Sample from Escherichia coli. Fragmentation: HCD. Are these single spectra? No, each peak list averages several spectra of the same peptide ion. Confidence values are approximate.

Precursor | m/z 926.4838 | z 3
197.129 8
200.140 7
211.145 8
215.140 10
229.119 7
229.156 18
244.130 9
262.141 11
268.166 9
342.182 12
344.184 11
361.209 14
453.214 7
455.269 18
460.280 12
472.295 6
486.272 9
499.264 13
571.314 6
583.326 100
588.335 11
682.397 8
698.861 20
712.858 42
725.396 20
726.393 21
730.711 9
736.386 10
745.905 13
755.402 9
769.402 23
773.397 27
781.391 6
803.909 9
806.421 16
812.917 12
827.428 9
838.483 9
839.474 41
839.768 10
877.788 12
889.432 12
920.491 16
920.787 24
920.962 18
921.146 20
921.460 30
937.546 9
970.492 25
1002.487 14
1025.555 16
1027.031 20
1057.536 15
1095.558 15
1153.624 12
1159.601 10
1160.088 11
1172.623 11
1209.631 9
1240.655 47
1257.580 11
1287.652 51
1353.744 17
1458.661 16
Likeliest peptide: NRLDNIIWFDHLSTDVIHQVVDK
Estimated probability: 99%
Other possibilities: -
PTMs: none
Formula: C125H193N35O37
Intensity explained: 56%
Backbone bonds with an ion: 16 of 22
Protein match: ATP-dependent Clp protease ATP-binding subunit ClpA (clpA, P0ABH9)
Protein positions: 642-664
Order taken from the database: N1-D4, N5-I6, T14-D15, D22-K23
Matched peaks:
* 229.119 = int. LD
* 244.130 = y(2)-H2O
* 262.141 = y(2)
* 344.184 = y(3)-NH3
* 361.209 = y(3)
* 453.214 = int. DHLS
* 460.280 = y(4)
* 499.264 = b(4)
* 571.314 = y(5)-NH3
* 588.335 = y(5)
* 712.858 = b(11)^2
* 725.396 = y(6)
* 726.393 = b(6)
* 745.905 = y(13)^2
* 769.402 = b(12)^2
* 803.909 = b(13)-H2O^2
* 812.917 = b(13)^2
* 838.483 = y(7)
* 839.474 = b(7)
* 920.491 = prec-H2O^3
* 920.962 = b(15)^2
* 921.460 = b(15)^2+i
* 937.546 = y(8)
* 970.492 = b(16)^2
* 1025.555 = b(8)
* 1027.031 = b(17)^2
* 1095.558 = b(18)^2
* 1153.624 = y(10)
* 1159.601 = b(19)^2
* 1160.088 = b(19)^2+i
* 1172.623 = b(9)
* 1240.655 = y(11)
* 1287.652 = b(10)
* 1353.744 = y(12)